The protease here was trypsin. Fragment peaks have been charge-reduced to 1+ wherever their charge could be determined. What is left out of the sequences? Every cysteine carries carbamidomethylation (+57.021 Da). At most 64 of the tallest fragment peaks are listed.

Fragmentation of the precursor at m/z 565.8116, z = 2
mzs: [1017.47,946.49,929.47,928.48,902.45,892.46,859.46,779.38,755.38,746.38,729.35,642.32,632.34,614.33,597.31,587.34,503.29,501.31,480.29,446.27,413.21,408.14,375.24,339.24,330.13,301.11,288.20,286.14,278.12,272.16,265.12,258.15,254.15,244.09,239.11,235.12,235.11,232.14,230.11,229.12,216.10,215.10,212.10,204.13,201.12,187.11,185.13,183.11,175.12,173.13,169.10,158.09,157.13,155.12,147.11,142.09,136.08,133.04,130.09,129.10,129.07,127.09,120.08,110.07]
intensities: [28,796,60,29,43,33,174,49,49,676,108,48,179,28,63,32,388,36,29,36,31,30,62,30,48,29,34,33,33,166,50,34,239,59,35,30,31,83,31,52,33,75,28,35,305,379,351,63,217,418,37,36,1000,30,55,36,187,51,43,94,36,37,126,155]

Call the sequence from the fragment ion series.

The uncharged mass of the precursor at m/z 565.8116 (2+) is 1129.609 Da.

For the y series, read from the C-terminus and start from water plus a proton (19.018):
y1 175.12: +156.10 = R
y2 288.20: +113.08 = L/I
y3 375.24: +87.04 = S
y4 446.27: +71.03 = A
y5 503.29: +57.02 = G
y6 632.34: +129.05 = E
y7 746.38: +114.04 = N
y8 859.46: +113.08 = L/I
y9 946.49: +87.03 = S
Intact peptide (MH+) less the final y ion: 184.13 = a mass that would fit A + L/I

b series, read from the N-terminus, beginning at a proton (1.007):
b2 185.13: +184.12 = a mass that would fit A + L/I
b3 272.16: +87.03 = S

Reading, N- to C-terminus: [184.12]SLNEGASLR (unresolved stretches are given as masses). L is written for L/I.

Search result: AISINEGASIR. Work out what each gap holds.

The gap of 184.12 is AI, calculated 184.121.
Its calculated mass is 1129.609 Da, and the precursor gives 1129.609.

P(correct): 0.99
Peak identities: 175.12 [y1 +R]; 288.20 [y2 +I]; 375.24 [y3 +S]; 446.27 [y4 +A]; 503.29 [y5 +G]; 632.34 [y6 +E]; 746.38 [y7 +N]; 859.46 [y8 +I]; 946.49 [y9 +S]; 185.13 [b2 +AI]; 272.16 [b3 +S]; 158.09 [y1-NH3]; 614.33 [y6-H2O]; 729.35 [y7-NH3]; 928.48 [y9-H2O]; 929.47 [y9-NH3]; 254.15 [b3-H2O]; 157.13 [a2]; 129.07 [internal GA]; 173.13 [internal IS-CO]; 183.11 [internal IS-H2O]; 201.12 [internal IS]; 216.10 [internal GAS]; 244.09 [internal NE]; 301.11 [internal NEG]